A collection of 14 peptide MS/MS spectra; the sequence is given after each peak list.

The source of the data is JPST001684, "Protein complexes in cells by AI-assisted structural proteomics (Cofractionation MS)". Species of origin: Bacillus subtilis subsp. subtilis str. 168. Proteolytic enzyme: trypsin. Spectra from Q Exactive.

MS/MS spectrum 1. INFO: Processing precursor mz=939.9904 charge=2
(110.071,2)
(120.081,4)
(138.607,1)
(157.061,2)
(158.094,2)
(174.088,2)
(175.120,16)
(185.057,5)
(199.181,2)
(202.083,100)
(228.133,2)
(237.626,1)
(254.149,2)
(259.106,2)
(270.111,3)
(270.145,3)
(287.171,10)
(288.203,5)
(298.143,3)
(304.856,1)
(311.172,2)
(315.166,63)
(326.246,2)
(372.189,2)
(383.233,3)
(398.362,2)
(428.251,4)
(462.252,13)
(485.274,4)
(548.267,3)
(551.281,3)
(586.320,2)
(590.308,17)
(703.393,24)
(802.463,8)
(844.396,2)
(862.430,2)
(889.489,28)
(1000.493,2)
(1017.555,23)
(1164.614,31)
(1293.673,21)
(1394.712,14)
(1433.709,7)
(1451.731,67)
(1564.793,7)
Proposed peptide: SNILGTEFQSVLQC[+71.0371]IR
Certainty: strong, 90%
Next best: none in contention
Ions assigned:
175.120 y1
288.203 y2
462.252 y3
590.308 y4
703.393 y5
802.463 y6
889.489 y7
1017.555 y8
1164.614 y9
1293.673 y10
1394.712 y11
1451.731 y12
202.083 b2
315.166 b3
428.251 b4
485.274 b5
586.320 b6
862.430 b8
158.094 y1-NH3
1433.709 y12-H2O
185.057 b2-NH3
298.143 b3-NH3
174.088 a2
287.171 a3
228.133 int. NI
120.081 Imm-F

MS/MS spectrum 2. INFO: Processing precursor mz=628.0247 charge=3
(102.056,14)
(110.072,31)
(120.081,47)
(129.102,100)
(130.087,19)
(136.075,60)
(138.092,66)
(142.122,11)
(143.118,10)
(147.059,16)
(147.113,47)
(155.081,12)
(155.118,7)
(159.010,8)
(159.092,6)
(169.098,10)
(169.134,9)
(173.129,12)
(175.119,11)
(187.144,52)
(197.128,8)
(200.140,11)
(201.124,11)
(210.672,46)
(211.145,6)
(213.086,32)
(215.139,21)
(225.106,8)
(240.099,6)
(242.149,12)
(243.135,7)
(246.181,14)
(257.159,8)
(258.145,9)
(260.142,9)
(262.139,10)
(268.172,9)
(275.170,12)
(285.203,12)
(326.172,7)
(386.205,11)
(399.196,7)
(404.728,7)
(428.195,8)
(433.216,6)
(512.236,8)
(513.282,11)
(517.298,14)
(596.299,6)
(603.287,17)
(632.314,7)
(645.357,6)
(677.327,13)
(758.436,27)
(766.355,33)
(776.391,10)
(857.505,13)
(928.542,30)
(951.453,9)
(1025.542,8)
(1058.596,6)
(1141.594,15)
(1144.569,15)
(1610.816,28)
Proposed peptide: KRPGVC[+71.0371]LEAVLQLEQK
Certainty: strong, 90%
Next best: none in contention
Ions assigned:
147.113 y1
275.170 y2
138.092 y2^2
517.298 y4
645.357 y5
758.436 y6
857.505 y7
928.542 y8
285.203 b2
1025.542 b9
513.282 b9^2
129.102 y1-H2O
130.087 y1-NH3
257.159 y2-H2O
258.145 y2-NH3
386.205 y3-H2O
268.172 b2-NH3
404.728 b7-NH3^2
428.195 int. PGVC[+71.0371]
102.056 Imm-E

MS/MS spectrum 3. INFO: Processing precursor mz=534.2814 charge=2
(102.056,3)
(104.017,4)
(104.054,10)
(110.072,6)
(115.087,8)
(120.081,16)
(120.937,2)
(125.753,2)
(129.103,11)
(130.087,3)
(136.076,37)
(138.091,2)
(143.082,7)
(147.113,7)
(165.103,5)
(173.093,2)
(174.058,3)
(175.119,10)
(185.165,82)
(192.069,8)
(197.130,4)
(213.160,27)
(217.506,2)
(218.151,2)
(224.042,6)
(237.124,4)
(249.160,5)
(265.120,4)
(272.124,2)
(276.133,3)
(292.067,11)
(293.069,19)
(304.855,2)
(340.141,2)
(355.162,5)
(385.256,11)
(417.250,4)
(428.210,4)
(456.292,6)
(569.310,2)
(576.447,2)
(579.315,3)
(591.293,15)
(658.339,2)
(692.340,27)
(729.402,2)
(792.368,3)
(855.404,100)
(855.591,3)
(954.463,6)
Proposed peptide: LVYTC[+71.0371]IER
Certainty: strong, 90%
Next best: none in contention
Ions assigned:
175.119 y1
417.250 y3
591.293 y4
692.340 y5
855.404 y6
428.210 y6^2
954.463 y7
213.160 b2
185.165 a2
237.124 int. YT-CO
265.120 int. YT
102.056 Imm-E
136.076 Imm-Y

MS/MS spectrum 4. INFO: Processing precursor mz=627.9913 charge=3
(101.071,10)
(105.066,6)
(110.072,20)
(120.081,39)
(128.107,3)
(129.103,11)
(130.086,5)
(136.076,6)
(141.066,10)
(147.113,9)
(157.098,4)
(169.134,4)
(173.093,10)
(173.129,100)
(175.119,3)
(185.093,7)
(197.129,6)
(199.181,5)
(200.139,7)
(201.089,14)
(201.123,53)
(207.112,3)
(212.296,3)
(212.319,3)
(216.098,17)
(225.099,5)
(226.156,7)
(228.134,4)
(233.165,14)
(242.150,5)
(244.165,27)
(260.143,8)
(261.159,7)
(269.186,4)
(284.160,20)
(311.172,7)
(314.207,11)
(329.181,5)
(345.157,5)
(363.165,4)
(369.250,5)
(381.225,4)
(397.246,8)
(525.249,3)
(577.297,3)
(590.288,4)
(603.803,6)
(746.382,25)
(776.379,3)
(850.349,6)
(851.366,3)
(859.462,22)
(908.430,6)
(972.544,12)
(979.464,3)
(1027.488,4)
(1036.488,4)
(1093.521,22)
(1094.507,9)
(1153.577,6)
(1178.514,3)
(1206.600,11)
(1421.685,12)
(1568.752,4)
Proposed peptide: SLLFSQLGGAFNHEHPK
Certainty: very strong, 99%
Next best: none in contention
Ions assigned:
147.113 y1
244.165 y2
381.225 y3
908.430 y7
979.464 y8
1036.488 y9
1093.521 y10
1206.600 y11
603.803 y11^2
1421.685 y13
1568.752 y14
201.123 b2
314.207 b3
129.103 y1-H2O
130.086 y1-NH3
226.156 y2-H2O
776.379 y14-NH3^2
173.129 a2
216.098 int. SQ
228.134 int. LGG
233.165 int. LF-CO
242.150 int. QL
261.159 int. LF
311.172 int. SQL-H2O
329.181 int. SQL
345.157 int. FSQ-H2O
363.165 int. FSQ
101.071 Imm-Q
110.072 Imm-H
120.081 Imm-F

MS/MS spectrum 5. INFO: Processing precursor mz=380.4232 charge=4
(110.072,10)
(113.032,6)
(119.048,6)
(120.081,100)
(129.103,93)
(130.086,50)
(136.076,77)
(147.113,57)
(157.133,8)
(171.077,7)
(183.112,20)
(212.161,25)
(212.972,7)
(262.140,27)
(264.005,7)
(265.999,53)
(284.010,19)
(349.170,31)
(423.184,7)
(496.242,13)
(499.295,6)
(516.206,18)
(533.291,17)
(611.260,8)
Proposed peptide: TDREDKYDFSDK
Certainty: strong, 90%
Next best: none in contention
Ions assigned:
147.113 y1
262.140 y2
349.170 y3
496.242 y4
611.260 y5
129.103 y1-H2O
130.086 y1-NH3
516.206 int. DRED
120.081 Imm-F
136.076 Imm-Y

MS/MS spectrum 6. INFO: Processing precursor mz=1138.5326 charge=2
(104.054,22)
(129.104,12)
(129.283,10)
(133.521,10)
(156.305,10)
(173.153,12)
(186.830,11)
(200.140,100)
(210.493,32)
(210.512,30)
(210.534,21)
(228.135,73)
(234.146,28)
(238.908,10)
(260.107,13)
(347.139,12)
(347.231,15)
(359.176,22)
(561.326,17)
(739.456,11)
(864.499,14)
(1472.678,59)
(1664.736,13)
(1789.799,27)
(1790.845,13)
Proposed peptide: NIMQSMVDNSYEGFVDVISK
Certainty: strong, 90%
Next best: none in contention
Ions assigned:
234.146 y2
347.231 y3
561.326 y5
864.499 y8
1472.678 y13
228.135 b2
359.176 b3
129.104 y1-H2O
200.140 a2
260.107 int. MQ
347.139 int. MQS
104.054 Imm-M

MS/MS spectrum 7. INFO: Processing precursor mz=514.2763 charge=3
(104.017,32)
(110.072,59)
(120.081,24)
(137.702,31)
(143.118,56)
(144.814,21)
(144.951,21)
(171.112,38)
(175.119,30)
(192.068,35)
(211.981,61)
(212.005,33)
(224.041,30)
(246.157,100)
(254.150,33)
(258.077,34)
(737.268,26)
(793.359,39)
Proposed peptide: LGLTIIHAETMDAR
Certainty: strong, 90%
Next best: none in contention
Ions assigned:
175.119 y1
246.157 y2
793.359 y7
171.112 b2
143.118 a2
110.072 Imm-H

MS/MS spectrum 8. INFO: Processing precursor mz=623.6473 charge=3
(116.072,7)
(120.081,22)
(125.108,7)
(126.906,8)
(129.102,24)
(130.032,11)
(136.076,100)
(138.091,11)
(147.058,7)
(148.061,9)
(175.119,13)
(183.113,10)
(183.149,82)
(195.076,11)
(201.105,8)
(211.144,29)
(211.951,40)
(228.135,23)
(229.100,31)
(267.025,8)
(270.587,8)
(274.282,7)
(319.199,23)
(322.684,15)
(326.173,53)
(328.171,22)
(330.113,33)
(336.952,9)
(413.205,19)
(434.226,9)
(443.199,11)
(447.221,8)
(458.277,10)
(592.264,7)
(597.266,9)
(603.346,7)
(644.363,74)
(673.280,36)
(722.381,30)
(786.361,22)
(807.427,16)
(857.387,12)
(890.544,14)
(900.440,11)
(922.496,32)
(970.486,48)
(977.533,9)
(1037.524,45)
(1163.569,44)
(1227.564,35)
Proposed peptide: LNPMVYC[+71.0371]GLYPIDTAK
Certainty: strong, 90%
Next best: none in contention
Ions assigned:
319.199 y3
434.226 y4
644.363 y6
322.684 y6^2
807.427 y7
977.533 y9
228.135 b2
129.102 y1-H2O
326.173 int. PID
328.171 int. PMV
136.076 Imm-Y

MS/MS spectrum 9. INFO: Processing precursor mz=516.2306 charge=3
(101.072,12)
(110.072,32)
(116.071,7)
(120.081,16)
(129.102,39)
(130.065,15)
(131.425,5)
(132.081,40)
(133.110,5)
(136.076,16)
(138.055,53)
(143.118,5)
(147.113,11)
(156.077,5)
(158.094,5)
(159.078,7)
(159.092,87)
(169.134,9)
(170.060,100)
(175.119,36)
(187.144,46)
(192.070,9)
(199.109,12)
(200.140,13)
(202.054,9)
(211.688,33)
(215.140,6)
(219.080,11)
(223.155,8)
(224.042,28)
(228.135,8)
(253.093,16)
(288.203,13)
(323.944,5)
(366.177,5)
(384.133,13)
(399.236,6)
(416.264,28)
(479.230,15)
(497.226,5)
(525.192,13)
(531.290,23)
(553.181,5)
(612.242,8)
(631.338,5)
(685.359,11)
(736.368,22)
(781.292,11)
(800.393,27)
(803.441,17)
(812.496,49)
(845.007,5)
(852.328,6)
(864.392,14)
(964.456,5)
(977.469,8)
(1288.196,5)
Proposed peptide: WMDHIDAM[Oxidation]DQLR
Certainty: very strong, 99%
Next best: none in contention
Ions assigned:
175.119 y1
288.203 y2
416.264 y3
531.290 y4
864.392 y7
977.469 y8
158.094 y1-NH3
399.236 y3-NH3
685.359 y6-CH4SO
366.177 y6-H2O^2
800.393 y7-CH4SO
384.133 int. MDH
101.072 Imm-Q
110.072 Imm-H
159.092 Imm-W

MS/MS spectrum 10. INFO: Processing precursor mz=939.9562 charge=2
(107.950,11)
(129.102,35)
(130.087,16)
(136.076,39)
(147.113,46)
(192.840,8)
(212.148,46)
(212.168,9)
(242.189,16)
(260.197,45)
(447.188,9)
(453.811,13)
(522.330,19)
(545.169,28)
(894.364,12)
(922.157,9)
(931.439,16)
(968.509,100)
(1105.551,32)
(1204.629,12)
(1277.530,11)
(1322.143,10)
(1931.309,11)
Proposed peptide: QM[Oxidation]DNGLVHPAYDYVLK
Certainty: strong, 90%
Next best: none in contention
Ions assigned:
147.113 y1
260.197 y2
522.330 y4
968.509 y8
1105.551 y9
1204.629 y10
129.102 y1-H2O
130.087 y1-NH3
545.169 b5-NH3
894.364 b8-NH3
931.439 p-NH3^2
447.188 int. PAYD
136.076 Imm-Y

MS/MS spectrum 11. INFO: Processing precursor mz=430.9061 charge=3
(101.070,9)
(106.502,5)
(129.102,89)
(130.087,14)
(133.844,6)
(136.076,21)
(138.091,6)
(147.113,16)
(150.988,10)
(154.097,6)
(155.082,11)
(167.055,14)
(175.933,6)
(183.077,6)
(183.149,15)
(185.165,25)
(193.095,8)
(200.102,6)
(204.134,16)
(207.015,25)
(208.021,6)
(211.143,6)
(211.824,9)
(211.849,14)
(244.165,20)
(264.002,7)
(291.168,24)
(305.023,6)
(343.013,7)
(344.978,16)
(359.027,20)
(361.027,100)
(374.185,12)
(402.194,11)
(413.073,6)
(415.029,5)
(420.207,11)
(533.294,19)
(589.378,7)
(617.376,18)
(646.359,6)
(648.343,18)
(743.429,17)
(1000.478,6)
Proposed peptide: QAGYKPIIESGK
Certainty: very strong, 99%
Next best: none in contention
Ions assigned:
147.113 y1
204.134 y2
291.168 y3
420.207 y4
533.294 y5
743.429 y7
200.102 b2
129.102 y1-H2O
130.087 y1-NH3
402.194 y4-H2O
183.077 b2-NH3
101.070 a1
136.076 Imm-Y

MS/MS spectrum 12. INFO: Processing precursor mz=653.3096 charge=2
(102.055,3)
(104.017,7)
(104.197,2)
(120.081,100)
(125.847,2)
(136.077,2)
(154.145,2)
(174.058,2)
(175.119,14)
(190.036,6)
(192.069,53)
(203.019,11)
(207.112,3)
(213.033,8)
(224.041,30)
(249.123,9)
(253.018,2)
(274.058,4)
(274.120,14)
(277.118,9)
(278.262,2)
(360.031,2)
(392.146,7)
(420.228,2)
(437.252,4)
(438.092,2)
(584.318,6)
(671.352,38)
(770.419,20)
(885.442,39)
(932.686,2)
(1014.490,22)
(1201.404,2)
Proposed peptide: GSFEDVSFYVR
Certainty: very strong, 99%
Next best: none in contention
Ions assigned:
175.119 y1
437.252 y3
584.318 y4
671.352 y5
770.419 y6
885.442 y7
1014.490 y8
420.228 y3-NH3
274.120 b3-H2O
249.123 int. FE-CO
277.118 int. FE
392.146 int. FED
102.055 Imm-E
120.081 Imm-F
136.077 Imm-Y

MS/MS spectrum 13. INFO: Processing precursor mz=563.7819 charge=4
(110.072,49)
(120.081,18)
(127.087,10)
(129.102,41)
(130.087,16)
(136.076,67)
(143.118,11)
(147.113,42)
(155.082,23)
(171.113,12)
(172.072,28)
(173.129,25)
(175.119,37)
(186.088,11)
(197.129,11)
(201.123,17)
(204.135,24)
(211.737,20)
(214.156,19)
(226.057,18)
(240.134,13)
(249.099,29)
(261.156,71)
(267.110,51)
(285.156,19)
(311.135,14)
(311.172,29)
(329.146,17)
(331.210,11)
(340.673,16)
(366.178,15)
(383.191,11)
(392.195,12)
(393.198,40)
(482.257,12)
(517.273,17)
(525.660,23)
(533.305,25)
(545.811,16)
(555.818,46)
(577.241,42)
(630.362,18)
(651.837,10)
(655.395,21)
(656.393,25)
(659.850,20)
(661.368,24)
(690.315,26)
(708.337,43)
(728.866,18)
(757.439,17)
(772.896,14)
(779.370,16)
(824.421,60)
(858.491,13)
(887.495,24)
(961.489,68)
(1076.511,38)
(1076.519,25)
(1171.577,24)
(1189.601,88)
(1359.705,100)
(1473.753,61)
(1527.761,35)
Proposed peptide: EHPSGSIANGIIDHYQTTGVR
Certainty: very strong, 99%
Next best: none in contention
Ions assigned:
175.119 y1
331.210 y3
533.305 y5
661.368 y6
824.421 y7
961.489 y8
1076.511 y9
1189.601 y10
651.837 y11^2
1359.705 y12
1473.753 y13
772.896 y14^2
267.110 b2
708.337 b7
779.370 b8
1171.577 y10-H2O
728.866 y13-NH3^2
1527.761 y14-NH3
249.099 b2-H2O
577.241 b6-H2O
690.315 b7-H2O
143.118 int. GI-CO
171.113 int. GI
172.072 int. NG
173.129 int. SI-CO
186.088 int. AN
201.123 int. SI
285.156 int. NGI
329.146 int. PSGS
366.178 int. IDH
110.072 Imm-H
136.076 Imm-Y

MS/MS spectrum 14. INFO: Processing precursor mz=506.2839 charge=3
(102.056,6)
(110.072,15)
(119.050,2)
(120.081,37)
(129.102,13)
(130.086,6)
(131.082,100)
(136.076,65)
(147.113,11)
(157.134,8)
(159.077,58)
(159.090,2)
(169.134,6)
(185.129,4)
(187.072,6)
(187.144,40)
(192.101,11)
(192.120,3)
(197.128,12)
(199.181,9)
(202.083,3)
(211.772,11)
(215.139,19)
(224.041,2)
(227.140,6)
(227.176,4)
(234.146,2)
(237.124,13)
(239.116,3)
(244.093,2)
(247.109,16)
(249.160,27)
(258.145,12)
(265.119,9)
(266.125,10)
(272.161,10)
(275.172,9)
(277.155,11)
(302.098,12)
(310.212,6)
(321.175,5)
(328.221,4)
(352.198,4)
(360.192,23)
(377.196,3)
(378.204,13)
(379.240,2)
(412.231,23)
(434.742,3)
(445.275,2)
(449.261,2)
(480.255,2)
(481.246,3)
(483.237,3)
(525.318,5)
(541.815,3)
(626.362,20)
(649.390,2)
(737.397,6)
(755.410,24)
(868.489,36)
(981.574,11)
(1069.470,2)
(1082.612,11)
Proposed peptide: SALYTLLETLHQK
Certainty: very strong, 99%
Next best: none in contention
Ions assigned:
147.113 y1
275.172 y2
412.231 y3
525.318 y4
626.362 y5
755.410 y6
378.204 y6^2
868.489 y7
981.574 y8
1082.612 y9
541.815 y9^2
159.077 b2
272.161 b3
129.102 y1-H2O
130.086 y1-NH3
258.145 y2-NH3
737.397 y6-H2O
131.082 a2
157.134 int. AL-CO
185.129 int. AL
187.144 int. TL-CO
197.128 int. TL-H2O
199.181 int. LL-CO
215.139 int. TL
227.176 int. LL
237.124 int. YT-CO
247.109 int. YT-H2O
249.160 int. LY-CO
265.119 int. YT
266.125 int. HQ
277.155 int. LY
310.212 int. TLL-H2O
328.221 int. TLL
352.198 int. TLH
480.255 int. TLHQ
102.056 Imm-E
110.072 Imm-H
136.076 Imm-Y